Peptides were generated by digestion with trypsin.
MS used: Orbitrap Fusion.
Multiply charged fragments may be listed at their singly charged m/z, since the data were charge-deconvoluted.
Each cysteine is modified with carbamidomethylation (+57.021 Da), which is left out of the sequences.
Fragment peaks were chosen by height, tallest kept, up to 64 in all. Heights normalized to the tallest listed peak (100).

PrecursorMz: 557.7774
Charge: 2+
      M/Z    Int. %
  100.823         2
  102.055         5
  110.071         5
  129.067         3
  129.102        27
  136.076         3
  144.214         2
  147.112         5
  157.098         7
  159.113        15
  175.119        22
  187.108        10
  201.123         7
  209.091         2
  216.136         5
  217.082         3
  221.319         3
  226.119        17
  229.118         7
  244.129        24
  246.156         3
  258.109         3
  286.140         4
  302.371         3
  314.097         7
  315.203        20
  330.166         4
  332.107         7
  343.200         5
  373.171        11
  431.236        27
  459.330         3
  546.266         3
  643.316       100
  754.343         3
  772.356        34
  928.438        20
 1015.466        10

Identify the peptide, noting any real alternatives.
VSGVEPDGQAR
Est. probability: 99%
Close rivals: none

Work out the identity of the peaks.
ion	m/z
y1+	175.119
y2+	246.156
y4+	431.236
y5+	546.266
y6+	643.316
y7+	772.356
y9+	928.438
y10+	1015.466
b2+	187.108
b3+	244.129
b4+	343.200
y7-H2O+	754.343
b3-H2O+	226.119
a2+	159.113
a3+	216.136
a4+	315.203
int(GV-CO)	129.102
int(GV)	157.098
int(VE-CO)	201.123
int(VE)	229.118
int(GVE)	286.140
int(SGVE)	373.171
imm(E)	102.055

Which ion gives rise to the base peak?
The ion y6+ gives the peak at m/z 643.316; it corresponds to the last 6 residues (PDGQAR), charge 1+.

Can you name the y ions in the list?
y1, y2, y4, y5, y6, y7, y9 and y10.